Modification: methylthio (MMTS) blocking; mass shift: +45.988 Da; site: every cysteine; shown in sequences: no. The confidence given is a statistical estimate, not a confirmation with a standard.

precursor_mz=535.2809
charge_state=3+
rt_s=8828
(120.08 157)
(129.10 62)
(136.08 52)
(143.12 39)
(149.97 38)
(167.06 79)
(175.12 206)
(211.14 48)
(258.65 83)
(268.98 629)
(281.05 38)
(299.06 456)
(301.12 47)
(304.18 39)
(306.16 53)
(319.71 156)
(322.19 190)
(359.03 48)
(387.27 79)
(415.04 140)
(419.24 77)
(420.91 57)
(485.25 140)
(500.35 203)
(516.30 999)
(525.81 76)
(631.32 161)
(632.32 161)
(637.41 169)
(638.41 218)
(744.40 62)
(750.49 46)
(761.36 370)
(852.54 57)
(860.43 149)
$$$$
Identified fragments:
120.08,immonium F
136.08,immonium Y
175.12,y1
211.14,int. PI
258.65,y4^2
304.18,b3-H2O
306.16,y2
322.19,b3
419.24,y3
485.25,b4
516.30,y4
631.32,y5
632.32,b5
744.40,y6
761.36,b6
860.43,b7
First choice: ALHYFEVLDPIMR - very strong, 99%
Monoisotopic mass: 1602.8228 Da | Share of listed intensity explained: 53% | Bonds covered: 10 of 12 | Species: Saccharomyces cerevisiae | Residues whose order the peaks leave open: A1-H3

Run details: The sample was prepared from Saccharomyces cerevisiae. The sample: material: whole cell lysate, affinity pulldown eluate; medium: YPD; time: mid-exponential phase. Enzymatic digestion was performed using trypsin. The mass spectrometer was Q Exactive.